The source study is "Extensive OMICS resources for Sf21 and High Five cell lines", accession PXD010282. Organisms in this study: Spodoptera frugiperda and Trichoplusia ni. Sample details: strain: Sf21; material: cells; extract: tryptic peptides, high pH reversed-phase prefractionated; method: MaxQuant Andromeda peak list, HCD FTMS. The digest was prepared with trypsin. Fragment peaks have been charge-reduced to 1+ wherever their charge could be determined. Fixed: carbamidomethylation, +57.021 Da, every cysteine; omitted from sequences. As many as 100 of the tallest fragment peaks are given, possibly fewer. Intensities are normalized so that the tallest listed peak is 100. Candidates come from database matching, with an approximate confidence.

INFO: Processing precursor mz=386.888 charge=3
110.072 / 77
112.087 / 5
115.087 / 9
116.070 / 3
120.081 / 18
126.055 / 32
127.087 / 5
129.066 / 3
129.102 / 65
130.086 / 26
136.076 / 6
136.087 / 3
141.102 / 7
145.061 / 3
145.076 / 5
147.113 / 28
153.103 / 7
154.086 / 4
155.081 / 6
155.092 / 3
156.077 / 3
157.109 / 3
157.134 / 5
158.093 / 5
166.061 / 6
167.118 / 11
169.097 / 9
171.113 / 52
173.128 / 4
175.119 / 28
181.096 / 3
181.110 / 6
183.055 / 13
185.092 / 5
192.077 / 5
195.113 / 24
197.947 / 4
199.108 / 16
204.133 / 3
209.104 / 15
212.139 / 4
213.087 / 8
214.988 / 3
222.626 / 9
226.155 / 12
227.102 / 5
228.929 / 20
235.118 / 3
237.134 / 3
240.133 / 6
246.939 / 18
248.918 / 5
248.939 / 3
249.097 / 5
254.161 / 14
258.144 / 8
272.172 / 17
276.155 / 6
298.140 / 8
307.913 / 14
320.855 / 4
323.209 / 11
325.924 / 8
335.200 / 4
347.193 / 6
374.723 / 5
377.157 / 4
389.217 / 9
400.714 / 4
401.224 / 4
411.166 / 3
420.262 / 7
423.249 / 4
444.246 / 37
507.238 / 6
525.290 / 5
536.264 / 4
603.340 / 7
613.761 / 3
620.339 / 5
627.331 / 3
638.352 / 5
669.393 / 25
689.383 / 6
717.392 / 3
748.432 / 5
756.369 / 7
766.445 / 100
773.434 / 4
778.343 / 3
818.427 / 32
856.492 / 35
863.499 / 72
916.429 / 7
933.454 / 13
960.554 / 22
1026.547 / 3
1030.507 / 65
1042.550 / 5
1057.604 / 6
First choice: TPPPPPKPAEK
Probability correct: 0.99
Modified residues: none
Formula: C54H87N13O15
Calculated mass: 1157.6445 Da
Share of listed intensity explained: 43%
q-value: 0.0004
Observed mass: 1157.642 Da
Annotation: y7 766.445, y8 863.499, y1-H2O 129.102, a2 171.113, y4 444.246, y1 147.113, y1-NH3 130.086, y6 669.393, y9 960.554, b2 199.108, internal PPK 323.209, y4²⁺ 222.626, internal PPPP 389.217, y2-H2O 258.144, internal PAE 298.140, internal PPPK 420.262, y3 347.193, y10 1057.604, y2 276.155, y7-H2O²⁺ 374.723, internal PPKPAE 620.339, y7-H2O 748.432, y6²⁺ 335.200, y9³⁺ 320.855, y8-H2O²⁺ 423.249, b2-H2O 181.096